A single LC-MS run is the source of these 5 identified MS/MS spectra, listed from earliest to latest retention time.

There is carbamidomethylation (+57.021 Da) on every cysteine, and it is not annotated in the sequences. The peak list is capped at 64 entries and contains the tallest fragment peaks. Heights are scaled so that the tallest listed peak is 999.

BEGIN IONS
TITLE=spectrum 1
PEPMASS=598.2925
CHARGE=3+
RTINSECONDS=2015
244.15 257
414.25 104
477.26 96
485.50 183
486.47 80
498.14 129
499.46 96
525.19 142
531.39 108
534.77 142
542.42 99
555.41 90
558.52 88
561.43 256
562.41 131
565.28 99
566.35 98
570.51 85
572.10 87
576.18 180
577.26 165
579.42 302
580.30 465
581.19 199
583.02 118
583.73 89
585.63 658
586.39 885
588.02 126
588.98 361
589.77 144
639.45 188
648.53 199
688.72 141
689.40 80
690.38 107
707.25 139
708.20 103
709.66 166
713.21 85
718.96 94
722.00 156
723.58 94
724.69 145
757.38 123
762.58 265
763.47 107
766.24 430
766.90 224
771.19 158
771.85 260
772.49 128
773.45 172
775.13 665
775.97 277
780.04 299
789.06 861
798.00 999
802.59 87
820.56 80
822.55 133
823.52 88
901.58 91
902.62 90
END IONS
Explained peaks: [(244.15, "y2 +PK"), (414.25, "y4 +GI"), (561.43, "y5 +F"), (690.38, "y6 +E"), (648.53, "y12++"), (798.00, "y15++ +EAV"), (498.14, "b5"), (718.96, "b14++"), (775.13, "b15++ +I"), (766.24, "b15-H2O++")]
Plausible peptides:
#1 VVEAVNSDSDSEFGIPK, probability 90%
Precursor error: +1.7 ppm
Observed mass: 1791.856 Da

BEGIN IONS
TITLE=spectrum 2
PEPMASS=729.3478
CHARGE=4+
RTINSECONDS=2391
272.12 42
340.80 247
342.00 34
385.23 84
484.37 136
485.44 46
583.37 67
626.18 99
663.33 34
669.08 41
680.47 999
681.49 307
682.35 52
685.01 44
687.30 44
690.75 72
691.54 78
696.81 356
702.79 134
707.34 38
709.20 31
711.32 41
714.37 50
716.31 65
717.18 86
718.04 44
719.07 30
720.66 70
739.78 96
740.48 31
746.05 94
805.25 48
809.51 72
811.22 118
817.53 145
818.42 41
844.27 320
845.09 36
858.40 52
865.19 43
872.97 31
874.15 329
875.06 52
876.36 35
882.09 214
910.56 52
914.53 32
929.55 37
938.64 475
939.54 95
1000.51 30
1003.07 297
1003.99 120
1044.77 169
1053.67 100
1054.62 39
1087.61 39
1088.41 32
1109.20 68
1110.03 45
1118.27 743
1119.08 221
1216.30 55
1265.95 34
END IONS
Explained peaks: [(272.12, "y2 +PR"), (385.23, "y3 +I"), (484.37, "y4 +V"), (583.37, "y5 +V"), (680.47, "y6 +P"), (340.80, "y6++"), (809.51, "y7 +E"), (910.56, "y8 +T"), (1000.51, "b8"), (1087.61, "b9 +S"), (716.31, "b12++ +KSE"), (817.53, "b14++ +SD"), (874.15, "b15++ +L"), (938.64, "b16++ +E"), (626.18, "b16+++"), (1003.07, "b17++ +E"), (1053.67, "b18++ +T"), (702.79, "b18+++"), (1118.27, "b19++ +E"), (746.05, "b19+++"), (1216.30, "b21++ +PV"), (811.22, "b21+++"), (844.27, "b22+++ +V"), (882.09, "b23+++ or y23+++"), (485.44, "y4 13C"), (681.49, "y6 13C")]
Plausible peptides:
#1 RNPWSDDESKSESDLEETEPVVIPR, probability 99%
Precursor error: -0.3 ppm
Observed mass: 2913.362 Da

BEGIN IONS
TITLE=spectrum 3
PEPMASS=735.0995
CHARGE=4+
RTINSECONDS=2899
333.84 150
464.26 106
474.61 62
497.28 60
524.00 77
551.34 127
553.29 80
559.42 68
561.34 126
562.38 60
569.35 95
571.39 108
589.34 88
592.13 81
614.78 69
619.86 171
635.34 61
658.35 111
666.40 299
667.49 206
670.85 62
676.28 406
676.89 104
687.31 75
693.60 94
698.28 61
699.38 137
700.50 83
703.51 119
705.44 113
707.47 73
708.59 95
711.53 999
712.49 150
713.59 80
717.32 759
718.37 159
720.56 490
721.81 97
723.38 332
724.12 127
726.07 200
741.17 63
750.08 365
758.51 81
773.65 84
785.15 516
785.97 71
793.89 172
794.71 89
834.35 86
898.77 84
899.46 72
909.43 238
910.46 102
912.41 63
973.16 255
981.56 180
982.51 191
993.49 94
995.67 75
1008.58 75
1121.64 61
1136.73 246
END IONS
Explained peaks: [(569.35, "y5"), (666.40, "y6 +P"), (333.84, "y6++"), (993.49, "y9 +PTE"), (497.28, "y9++"), (720.56, "y13++"), (793.89, "y14++ +F"), (464.26, "b4"), (707.47, "b6 +DQ"), (909.43, "b8 +DS"), (619.86, "b11++ +DVD"), (676.28, "b12++ +I"), (750.08, "b13++ +F"), (973.16, "b17++"), (1136.73, "b20++ +PTE"), (711.53, "y13-H2O++"), (561.34, "b5-H2O"), (551.34, "y5-H2O or a5"), (562.38, "b5-H2O 13C"), (910.46, "b8 13C")]
Plausible peptides:
#1 KTSFDQDSDVDIFPSDFPTEPPSLPR, probability 90%
Precursor error: -0.9 ppm
Observed mass: 2936.369 Da

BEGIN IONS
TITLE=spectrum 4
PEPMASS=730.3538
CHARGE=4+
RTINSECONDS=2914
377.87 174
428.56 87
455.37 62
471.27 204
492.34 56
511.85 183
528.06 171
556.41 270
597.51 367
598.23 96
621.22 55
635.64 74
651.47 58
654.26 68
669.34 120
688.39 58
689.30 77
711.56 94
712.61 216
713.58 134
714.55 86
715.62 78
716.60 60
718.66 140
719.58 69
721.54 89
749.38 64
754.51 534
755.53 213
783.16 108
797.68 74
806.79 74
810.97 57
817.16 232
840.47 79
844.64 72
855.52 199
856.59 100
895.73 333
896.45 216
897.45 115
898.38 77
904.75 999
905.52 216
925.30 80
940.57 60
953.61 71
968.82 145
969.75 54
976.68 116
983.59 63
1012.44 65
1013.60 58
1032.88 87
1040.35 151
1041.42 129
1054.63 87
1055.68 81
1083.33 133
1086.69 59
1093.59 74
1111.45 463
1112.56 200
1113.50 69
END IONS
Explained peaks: [(471.27, "y4"), (754.51, "y7 +PSV"), (377.87, "y7++"), (855.52, "y8 +T"), (428.56, "y8++"), (904.75, "y18++"), (749.38, "b6"), (896.45, "b7 +F"), (983.59, "b8 +S"), (1040.35, "b9 +G"), (1111.45, "b10 +A"), (783.16, "b15++"), (1032.88, "b20++"), (1083.33, "b21++ +T"), (895.73, "y18-H2O++"), (968.82, "y20++ or y9"), (755.53, "y7 13C"), (856.59, "y8 13C"), (897.45, "b7 13C"), (1112.56, "b10 13C")]
Plausible peptides:
#1 VEFDEEFSGAPVEGAGEEALTPSVPINK, probability 90%
Precursor error: -0.3 ppm
Observed mass: 2917.386 Da

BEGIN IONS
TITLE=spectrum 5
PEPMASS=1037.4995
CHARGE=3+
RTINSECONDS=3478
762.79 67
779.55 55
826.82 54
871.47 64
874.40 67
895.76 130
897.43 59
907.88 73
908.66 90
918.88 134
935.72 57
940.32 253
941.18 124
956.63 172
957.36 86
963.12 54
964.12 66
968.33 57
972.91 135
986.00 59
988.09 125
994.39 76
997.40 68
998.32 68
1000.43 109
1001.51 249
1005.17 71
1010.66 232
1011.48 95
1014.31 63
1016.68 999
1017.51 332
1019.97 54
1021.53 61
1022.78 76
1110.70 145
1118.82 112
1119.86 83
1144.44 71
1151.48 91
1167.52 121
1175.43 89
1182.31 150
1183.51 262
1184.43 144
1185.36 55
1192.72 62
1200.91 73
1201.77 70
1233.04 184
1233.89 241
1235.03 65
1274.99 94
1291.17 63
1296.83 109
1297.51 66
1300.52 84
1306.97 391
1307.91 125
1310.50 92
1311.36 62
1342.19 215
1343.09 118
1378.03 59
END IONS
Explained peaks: [(940.32, "y17++"), (1118.82, "y20++ +ELD"), (1183.51, "y21++ +E"), (1233.04, "y22++ +V"), (1167.52, "b20++")]
Plausible peptides:
#1 EDLAAFVEELDKVESQEREDVLAGM(+15.99)SGK, probability 90%
Precursor error: +0.2 ppm
Observed mass: 3109.477 Da

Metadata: Sample from Homo sapiens. The study asks how ERK1 and ERK2 regulate TOP2B during immediate early gene transcription. Recombinant deubiquitinated human TOP2B purified from HEK293 cells was phosphorylated in vitro by ERK1 or ERK2 forms, or given kinase storage buffer only, and the TOP2B gel band was analysed to map phosphorylation sites. Digestion enzyme: trypsin. Fragmented using CID. Fragment m/z values are accurate only to about 0.5.